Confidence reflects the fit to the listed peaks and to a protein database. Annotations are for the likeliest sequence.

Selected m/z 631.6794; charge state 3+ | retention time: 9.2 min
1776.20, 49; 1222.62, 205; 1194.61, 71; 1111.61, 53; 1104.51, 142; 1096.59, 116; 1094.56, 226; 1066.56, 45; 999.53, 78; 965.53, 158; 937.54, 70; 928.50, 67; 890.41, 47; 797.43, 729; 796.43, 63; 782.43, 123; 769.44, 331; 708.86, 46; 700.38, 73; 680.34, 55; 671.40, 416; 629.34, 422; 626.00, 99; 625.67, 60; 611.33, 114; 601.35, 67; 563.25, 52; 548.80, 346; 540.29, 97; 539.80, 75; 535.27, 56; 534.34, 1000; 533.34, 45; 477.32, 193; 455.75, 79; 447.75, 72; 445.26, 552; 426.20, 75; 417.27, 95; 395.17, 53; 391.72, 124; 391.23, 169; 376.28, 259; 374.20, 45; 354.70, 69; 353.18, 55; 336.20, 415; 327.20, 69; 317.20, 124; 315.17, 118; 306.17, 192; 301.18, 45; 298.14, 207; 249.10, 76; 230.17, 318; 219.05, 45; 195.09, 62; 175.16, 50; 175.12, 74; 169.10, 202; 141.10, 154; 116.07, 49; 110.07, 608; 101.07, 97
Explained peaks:
Q immonium	101.07
H immonium	110.07
PA-CO internal	141.10
PA internal	169.10
HG internal	195.09
cleaved tag	230.17
PAE internal	298.14
b1	317.20
y4-H2O^2	327.20
y4^2	336.20
y1	376.28
y5-H2O^2	391.23
y5-NH3^2	391.72
a2	417.27
PAEQ internal	426.20
b2	445.26
y6-H2O^2	455.75
y2	477.32
y3	534.34
y8-H2O^2	539.80
y8-NH3^2	540.29
y8^2	548.80
a4	601.35
b4-H2O	611.33
precursor-H2O^3	625.67
precursor-NH3^3	626.00
b4	629.34
y4	671.40
b11^2	680.34
b12^2	708.86
a6	769.44
y5-NH3	782.43
b6	797.43
y6	928.50
b8	965.53
y7	999.53
b9	1094.56
y8	1096.59
b10	1222.62
Match: [TMT6plex]-SQPSPAPAEQHGTK[TMT6plex] (0.99)
Error: +0.3 ppm | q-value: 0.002 | Observed mass: 1892.016 Da | Stretches of unproven order: P3-S4, P5-A6

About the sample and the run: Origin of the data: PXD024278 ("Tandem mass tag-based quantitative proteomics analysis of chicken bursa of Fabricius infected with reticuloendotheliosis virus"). The specimen is from Gallus gallus. The sample: strain: specific-pathogen-free chicken; material: bursa of Fabricius; fraction: 8. The proteins were cleaved with trypsin. Fragmentation: HCD; instrument: Q Exactive Plus.